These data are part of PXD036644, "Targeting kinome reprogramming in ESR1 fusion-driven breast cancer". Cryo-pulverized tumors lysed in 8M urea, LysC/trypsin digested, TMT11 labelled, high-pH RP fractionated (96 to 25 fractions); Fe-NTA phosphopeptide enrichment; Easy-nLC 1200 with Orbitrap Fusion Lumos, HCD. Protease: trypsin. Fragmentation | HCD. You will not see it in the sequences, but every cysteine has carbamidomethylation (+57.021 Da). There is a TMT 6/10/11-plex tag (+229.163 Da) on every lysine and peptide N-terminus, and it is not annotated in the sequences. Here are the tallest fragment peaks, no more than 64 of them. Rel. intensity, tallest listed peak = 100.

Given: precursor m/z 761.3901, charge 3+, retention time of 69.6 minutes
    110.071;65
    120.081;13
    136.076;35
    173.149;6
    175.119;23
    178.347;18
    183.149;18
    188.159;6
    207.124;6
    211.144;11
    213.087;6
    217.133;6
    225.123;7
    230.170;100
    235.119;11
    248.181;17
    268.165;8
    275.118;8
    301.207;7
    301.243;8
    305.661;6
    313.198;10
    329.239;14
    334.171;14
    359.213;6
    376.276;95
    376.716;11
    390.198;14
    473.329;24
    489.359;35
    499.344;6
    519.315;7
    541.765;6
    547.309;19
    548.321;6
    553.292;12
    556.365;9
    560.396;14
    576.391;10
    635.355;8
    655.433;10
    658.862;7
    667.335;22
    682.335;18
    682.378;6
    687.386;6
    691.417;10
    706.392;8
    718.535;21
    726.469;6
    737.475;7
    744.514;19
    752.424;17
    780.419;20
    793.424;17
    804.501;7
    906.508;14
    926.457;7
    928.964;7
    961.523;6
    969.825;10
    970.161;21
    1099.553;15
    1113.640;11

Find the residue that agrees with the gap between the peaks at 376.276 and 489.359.
Taking the difference yields 113.083, in agreement with leucine or isoleucine (L/I), residue mass 113.084.

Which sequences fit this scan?
EHGEPFIQACM(ox)TFLK (firm, 99%)

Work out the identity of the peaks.
* 376.28 = y1
* 489.36 = y2
* 737.48 = y4
* 359.21 = b1
* 553.29 = b3
* 682.34 = b4
* 390.20 = b5++
* 926.46 = b6
* 110.07 = imm H
* 120.08 = imm F
* 230.17 = cleaved tag

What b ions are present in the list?
b1, b3, b4, b5 and b6.

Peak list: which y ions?
y1, y2 and y4.

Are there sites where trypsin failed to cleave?
None were missed.